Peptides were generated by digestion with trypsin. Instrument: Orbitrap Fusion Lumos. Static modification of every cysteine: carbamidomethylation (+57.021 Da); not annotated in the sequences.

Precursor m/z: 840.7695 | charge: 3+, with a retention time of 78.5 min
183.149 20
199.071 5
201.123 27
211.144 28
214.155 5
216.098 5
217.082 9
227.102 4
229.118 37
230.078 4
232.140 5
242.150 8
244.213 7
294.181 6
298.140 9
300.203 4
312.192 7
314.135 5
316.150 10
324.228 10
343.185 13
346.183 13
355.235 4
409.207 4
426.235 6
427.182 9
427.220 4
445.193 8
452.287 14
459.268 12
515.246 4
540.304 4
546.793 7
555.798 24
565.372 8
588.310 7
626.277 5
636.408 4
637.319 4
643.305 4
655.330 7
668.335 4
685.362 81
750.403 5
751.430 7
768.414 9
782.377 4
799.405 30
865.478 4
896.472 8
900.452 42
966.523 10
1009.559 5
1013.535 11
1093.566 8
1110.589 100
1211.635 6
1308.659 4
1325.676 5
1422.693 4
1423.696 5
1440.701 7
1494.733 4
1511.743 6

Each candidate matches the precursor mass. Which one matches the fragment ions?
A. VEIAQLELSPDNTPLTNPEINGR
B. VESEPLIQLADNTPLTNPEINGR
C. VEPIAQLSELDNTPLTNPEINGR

B; VESEPLIQLADNTPLTNPEINGR. Matched fragment ions of the b and y series: 15 for A, 22 for B and 16 for C.

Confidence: almost certain
Marked peaks:
- 183.15: internal PL-28
- 199.07: internal ES-18
- 201.12: a2
- 211.14: internal PL
- 214.16: internal IQ-28
- 216.10: internal NT
- 217.08: internal ES
- 227.10: internal EP
- 229.12: b2
- 230.08: internal DN
- 232.14: y2
- 242.15: internal IQ
- 294.18: internal TPL-18
- 298.14: b3-18
- 312.19: internal TPL
- 314.14: internal SEP
- 316.15: b3
- 324.23: internal PLI
- 343.19: y6(2+)
- 346.18: y3
- 355.24: internal LIQ
- 426.24: internal NTPL
- 427.18: b4-18
- 427.22: internal SEPL
- 445.19: b4
- 452.29: internal PLIQ
- 459.27: y4
- 546.79: y10-18(2+)
- 555.80: y10(2+)
- 565.37: internal PLIQL
- 588.31: y5
- 636.41: internal PLIQLA
- 637.32: b6-18
- 655.33: b6
- 668.34: y6-17
- 685.36: y6
- 750.40: b7-18
- 768.41: b7
- 782.38: y7-17
- 799.41: y7
- 896.47: b8
- 900.45: y8
- 1009.56: b9
- 1013.54: y9
- 1093.57: y10-17
- 1110.59: y10
- 1211.64: y11
- 1308.66: y12-17
- 1325.68: y12
- 1422.69: y13-18
- 1423.70: y13-18 isotope
- 1440.70: y13
- 1511.74: y14